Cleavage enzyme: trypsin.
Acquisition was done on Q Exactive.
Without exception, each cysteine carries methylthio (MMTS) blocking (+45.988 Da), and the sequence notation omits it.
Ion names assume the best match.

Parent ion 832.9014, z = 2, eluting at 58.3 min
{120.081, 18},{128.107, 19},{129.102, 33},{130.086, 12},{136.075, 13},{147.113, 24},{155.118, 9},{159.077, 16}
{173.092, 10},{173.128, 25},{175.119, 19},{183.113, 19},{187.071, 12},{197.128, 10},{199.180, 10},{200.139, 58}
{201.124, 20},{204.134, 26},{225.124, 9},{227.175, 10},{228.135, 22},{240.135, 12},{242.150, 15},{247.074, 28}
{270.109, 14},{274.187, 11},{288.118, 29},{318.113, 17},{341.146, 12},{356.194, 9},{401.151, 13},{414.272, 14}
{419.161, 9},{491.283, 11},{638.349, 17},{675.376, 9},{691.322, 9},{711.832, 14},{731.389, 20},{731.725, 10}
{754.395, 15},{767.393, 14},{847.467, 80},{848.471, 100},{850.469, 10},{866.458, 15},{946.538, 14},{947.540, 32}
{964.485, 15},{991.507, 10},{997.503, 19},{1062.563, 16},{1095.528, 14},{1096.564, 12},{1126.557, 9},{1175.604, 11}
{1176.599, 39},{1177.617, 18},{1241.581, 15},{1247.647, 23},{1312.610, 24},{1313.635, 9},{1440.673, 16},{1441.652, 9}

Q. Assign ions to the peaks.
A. Imm-F at 120.081 | y1 at 175.119 | b2 at 247.074 | y2 at 274.187 | b3 at 318.113 | b4-H2O at 401.151 | b4 at 419.161 | y7 at 847.467 | y8 at 946.538 | y10 at 1175.604

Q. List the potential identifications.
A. {"MDATANDVPSLFEVR": "99%"}

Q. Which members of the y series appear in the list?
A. y1, y2, y7, y8 and y10.

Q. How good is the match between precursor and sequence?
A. That is an error of +0.4 ppm, since the calculated m/z is 832.9011.